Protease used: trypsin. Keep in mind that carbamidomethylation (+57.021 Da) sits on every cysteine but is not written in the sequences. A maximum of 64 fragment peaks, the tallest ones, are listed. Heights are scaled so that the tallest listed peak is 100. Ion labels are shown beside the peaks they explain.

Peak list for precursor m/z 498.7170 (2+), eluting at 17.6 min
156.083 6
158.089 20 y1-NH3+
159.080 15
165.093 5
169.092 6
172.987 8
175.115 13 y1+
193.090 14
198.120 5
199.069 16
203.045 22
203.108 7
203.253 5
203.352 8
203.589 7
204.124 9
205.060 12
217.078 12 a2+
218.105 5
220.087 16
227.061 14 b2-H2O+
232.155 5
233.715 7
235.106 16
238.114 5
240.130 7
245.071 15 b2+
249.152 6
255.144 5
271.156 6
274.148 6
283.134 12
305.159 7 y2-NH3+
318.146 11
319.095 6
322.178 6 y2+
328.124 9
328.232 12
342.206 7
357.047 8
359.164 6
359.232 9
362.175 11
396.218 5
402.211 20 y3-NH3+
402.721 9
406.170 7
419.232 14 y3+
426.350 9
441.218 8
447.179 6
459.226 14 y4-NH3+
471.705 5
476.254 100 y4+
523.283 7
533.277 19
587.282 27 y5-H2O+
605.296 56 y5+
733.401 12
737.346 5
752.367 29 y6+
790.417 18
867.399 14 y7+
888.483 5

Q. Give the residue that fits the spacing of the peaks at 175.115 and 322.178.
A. Observed difference: 147.063. Matching residue: phenylalanine (F). Residue mass: 147.068.

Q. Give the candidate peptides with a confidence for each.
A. EDFEGPFR (high, 99%)

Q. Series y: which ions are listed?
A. y1, y2, y3, y4, y5, y6 and y7.

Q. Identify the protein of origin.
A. Ig mu chain C region (P01875), residues 122 to 129 (shared; other genes: 1).

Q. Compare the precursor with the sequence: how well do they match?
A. The calculated m/z comes out at 498.7247, for an error of -15.5 ppm.

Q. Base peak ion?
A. Ion y4+ is the peak at m/z 476.254: the last 4 residues (GPFR), charge 1+.